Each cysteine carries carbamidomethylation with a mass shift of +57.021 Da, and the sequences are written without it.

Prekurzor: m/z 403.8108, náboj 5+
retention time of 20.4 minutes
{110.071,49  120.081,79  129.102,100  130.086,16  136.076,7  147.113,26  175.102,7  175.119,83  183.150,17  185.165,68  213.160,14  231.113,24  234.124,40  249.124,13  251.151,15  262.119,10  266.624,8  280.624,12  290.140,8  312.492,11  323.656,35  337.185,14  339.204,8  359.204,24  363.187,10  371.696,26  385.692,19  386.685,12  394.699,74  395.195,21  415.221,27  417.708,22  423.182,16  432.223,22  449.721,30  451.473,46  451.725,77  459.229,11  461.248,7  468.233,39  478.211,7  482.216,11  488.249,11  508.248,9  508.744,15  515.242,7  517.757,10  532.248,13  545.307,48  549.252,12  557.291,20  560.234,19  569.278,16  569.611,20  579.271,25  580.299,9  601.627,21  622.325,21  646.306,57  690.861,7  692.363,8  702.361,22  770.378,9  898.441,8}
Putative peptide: VLPGMHHPIQMKPADSEK (prob. 99%)
Monoisotopic mass: 2014.0128 Da
Mass error: +2.4 ppm
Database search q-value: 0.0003
Measured neutral mass: 2014.018 Da
Residues whose order the peaks leave open: V1-L2, G4-H6, P8-K12, S16-E17
Peak identities: y1 at 147.113 | y3 at 363.187 | y4 at 478.211 | y5 at 549.252 | y6 at 646.306 | y6^2 at 323.656 | y11^2 at 622.325 | y11^3 at 415.221 | y12^2 at 690.861 | y15^3 at 569.278 | y16^3 at 601.627 | b2 at 213.160 | y1-H2O at 129.102 | y1-NH3 at 130.086 | y9-H2O^2 at 508.248 | y9-NH3^2 at 508.744 | a2 at 185.165 | internal PIQ at 339.204 | internal PGMH at 423.182 | imm. H at 110.071 | y15^3 M+1 at 569.611

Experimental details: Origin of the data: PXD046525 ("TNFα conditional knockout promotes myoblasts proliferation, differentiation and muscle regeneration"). organism=Mus musculus. Recorded for this sample: material: primary myoblasts; genotype: floxed control (Tnf flox); time: 2 days differentiation; extract: nuclear protein fraction. Protein digestion was performed with trypsin. Instrument: Orbitrap Exploris 480 (fragmentation by HCD).